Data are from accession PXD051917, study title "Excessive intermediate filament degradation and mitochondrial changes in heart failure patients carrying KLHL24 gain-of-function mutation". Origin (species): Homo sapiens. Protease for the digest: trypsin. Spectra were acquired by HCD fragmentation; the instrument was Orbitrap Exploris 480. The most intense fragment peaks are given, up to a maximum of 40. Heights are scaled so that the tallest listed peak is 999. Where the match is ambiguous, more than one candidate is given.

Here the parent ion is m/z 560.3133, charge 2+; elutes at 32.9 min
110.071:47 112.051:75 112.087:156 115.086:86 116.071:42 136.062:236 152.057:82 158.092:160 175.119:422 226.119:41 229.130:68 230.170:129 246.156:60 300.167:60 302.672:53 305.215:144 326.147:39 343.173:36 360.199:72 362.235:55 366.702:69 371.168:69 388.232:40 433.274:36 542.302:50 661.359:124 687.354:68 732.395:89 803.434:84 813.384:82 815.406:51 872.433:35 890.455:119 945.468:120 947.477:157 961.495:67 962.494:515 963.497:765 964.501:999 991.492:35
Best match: (+304.21)-GGQQGAAAR
Certainty: near certain
Modifications: a TMTpro tag on the N-terminus
Chemical formula: C39[13C]7H79N15[15N]2O15
Calculated monoisotopic mass: 1118.6117 Da
Precursor mass error: +0.3 ppm
Intensity explained: 24%
Cleavages seen: 5 of 8
Protein: Homeobox protein MOX-2 (MEOX2, P50222)
Location: 247-255
Observed mass: 1118.612 Da
Stretches of unproven order: G2-G5
Peak annotations: y1+ = 175.12, y2+ = 246.16, y4+ = 388.23, b1+ = 362.24, b5+ = 732.40, b6+ = 803.43, y1-NH3+ = 158.09, y2-NH3+ = 229.13, y3-NH3+ = 300.17, Imm-R-NH3 = 112.09, intact tag = 305.22